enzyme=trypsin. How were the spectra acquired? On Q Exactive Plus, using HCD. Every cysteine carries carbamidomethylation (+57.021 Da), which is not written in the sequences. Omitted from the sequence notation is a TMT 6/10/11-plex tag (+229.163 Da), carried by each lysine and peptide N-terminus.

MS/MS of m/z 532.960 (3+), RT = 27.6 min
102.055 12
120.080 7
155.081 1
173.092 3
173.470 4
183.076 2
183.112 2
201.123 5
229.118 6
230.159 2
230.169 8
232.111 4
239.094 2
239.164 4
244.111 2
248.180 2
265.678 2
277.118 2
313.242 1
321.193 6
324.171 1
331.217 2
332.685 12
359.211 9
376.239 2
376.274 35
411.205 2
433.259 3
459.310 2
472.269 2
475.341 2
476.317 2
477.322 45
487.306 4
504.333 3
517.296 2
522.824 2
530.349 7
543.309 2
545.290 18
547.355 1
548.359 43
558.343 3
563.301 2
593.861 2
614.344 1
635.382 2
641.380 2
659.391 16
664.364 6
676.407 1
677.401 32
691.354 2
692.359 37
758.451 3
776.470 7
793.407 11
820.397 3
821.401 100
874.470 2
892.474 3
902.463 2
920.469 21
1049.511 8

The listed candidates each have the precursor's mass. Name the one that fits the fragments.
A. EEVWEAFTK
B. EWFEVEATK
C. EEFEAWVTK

B, namely EWFEVEATK.

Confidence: confident, 99%
Ions assigned: {"102.055": "immonium E", "120.080": "immonium F", "155.081": "internal AT-H2O", "173.092": "internal AT", "201.123": "internal EV-CO", "229.118": "internal EV", "230.159": "y(2)-H2O++", "230.169": "whole tag", "239.164": "y(2)++", "265.678": "y(3)-H2O++", "277.118": "internal FE", "331.217": "a(1)", "359.211": "b(1)", "376.274": "y(1)", "459.310": "y(2)-H2O", "477.322": "y(2)", "517.296": "a(2)", "530.349": "y(3)-H2O", "545.290": "b(2)", "548.359": "y(3)", "659.391": "y(4)-H2O", "664.364": "a(3)", "677.401": "y(4)", "692.359": "b(3)", "758.451": "y(5)-H2O", "776.470": "y(5)", "793.407": "a(4)", "821.401": "b(4)", "892.474": "a(5)", "902.463": "b(5)-H2O", "920.469": "b(5)", "1049.511": "b(6)"}